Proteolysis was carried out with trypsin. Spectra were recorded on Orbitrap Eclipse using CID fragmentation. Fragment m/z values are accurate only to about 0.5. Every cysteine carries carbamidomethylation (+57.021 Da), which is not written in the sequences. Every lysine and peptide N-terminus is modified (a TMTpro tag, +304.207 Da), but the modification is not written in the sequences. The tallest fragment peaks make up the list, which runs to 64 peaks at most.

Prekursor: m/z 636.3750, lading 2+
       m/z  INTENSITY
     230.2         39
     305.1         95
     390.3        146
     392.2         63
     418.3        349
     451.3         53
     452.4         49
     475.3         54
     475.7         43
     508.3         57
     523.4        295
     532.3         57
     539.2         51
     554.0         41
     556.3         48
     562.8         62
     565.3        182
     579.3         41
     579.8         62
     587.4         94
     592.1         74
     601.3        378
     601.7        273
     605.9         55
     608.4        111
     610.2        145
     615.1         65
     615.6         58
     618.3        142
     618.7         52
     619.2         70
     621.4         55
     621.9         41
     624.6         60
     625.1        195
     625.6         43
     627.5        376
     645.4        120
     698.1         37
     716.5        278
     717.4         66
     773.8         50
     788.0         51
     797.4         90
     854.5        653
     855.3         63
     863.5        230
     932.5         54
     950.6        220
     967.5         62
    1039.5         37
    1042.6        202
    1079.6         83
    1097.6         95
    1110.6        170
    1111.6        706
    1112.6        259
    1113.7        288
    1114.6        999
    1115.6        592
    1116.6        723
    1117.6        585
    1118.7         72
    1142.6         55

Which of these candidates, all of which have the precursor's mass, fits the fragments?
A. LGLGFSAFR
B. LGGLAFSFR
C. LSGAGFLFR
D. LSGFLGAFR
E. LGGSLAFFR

B fits best. Match counts for b and y ions: 8 for A, 12 for B, 5 for C, 5 for D and 8 for E.

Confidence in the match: 0.99
Peak identities: 305.1: y2-NH3 or y5-H2O++, 390.3: a1, 392.2: y3-NH3, 418.3: b1, 475.3: b2, 532.3: b3, 539.2: y4-NH3, 556.3: y4, 645.4: b4, 716.5: b5, 717.4: b5 13C, 797.4: y7, 854.5: y8, 855.3: y8 13C, 863.5: b6, 932.5: b7-H2O, 950.6: b7, 1079.6: b8-H2O, 1097.6: b8